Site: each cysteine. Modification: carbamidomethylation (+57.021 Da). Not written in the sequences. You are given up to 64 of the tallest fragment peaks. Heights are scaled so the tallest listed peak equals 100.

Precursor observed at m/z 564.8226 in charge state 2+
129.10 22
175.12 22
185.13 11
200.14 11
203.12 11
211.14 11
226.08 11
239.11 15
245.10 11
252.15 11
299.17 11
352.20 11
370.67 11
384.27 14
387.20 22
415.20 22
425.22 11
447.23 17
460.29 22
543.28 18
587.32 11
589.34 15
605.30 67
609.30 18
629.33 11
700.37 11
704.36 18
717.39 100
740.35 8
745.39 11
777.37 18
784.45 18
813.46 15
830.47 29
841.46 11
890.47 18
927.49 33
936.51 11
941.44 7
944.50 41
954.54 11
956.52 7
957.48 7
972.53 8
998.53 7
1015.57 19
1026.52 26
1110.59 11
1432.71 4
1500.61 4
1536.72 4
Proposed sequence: LANIQEATLR (99%)
Modified residues: none; Backbone bonds with an ion: 8 of 9
Ions assigned: 175.12 y1, 185.13 b2, 460.29 y4, 589.34 y5, 700.37 y6-NH3, 717.39 y6, 813.46 y7-NH3, 830.47 y7, 841.46 b8, 927.49 y8-NH3, 936.51 b9-H2O, 944.50 y8, 954.54 b9, 998.53 y9-NH3, 1015.57 y9

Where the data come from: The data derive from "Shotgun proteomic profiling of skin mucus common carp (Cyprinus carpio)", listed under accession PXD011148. Organism(s): Cyprinus carpio. The study examines how common carp skin mucus proteins change after exposure to the ciliate parasite Ichthyophthirius multifiliis. Fish were exposed by cohabitation with naturally infected gourami, and their skin mucus was sampled at 1 and 9 days post-exposure, alongside non-exposed controls (3 fish per group). Conditions of this sample: material: skin mucus; treatment: Ichthyophthirius multifiliis exposure by cohabitation; time: 1 day post-exposure; group: exposed 1 day. Peptides were produced with trypsin as the protease. Measurements were performed with TripleTOF 5600 as the instrument.